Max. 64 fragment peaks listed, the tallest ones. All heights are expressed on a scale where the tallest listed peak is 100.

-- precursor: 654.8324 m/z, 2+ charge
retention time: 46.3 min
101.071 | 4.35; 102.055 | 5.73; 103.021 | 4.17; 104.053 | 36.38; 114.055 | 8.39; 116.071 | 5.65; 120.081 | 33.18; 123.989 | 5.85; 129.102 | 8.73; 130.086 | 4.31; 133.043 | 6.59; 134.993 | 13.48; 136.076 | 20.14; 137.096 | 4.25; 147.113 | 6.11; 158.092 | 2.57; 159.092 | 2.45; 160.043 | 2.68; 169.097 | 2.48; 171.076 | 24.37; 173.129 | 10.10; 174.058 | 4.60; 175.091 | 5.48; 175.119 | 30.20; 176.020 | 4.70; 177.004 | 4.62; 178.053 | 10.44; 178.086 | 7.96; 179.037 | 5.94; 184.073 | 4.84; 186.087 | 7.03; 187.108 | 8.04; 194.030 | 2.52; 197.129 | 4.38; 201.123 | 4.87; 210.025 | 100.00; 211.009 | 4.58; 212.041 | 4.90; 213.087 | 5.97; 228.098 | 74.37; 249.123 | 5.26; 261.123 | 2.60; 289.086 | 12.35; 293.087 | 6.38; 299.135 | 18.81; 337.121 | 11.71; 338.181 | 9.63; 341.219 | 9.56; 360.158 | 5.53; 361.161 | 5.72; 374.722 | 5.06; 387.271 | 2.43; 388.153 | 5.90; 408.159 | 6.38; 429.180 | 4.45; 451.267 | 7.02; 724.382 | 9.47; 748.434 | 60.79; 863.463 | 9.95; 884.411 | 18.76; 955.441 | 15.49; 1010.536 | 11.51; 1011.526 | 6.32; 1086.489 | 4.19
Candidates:
  [+42.0106]-AGGAFDPYTLVR (confident)
Mods: acetylation on the N-terminus
Molecular formula: C60H89N15O18
Calculated mass: 1307.6510 Da
Mass error: -0.6 ppm
Explained intensity: 41%
Cleavages seen: 8 of 11
Protein match: Synaptogyrin-1 (SYNGR1, O43759)
Species: Homo sapiens
Peaks accounted for:
* 114.055 = b1
* 120.081 = imm(F)
* 136.076 = imm(Y)
* 158.092 = y1-NH3
* 171.076 = b2
* 175.119 = y1
* 186.087 = int GGA
* 228.098 = b3
* 299.135 = b4
* 360.158 = int FDP
* 374.722 = y6++
* 387.271 = y3
* 748.434 = y6
* 863.463 = y7
* 1010.536 = y8

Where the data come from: Species: Homo sapiens. The sample: run type: fraction series; material: post-mortem brain tissue; clinical group: dementia; fraction: ERLIC fraction 05. Digest: trypsin. The fragmentation method was HCD.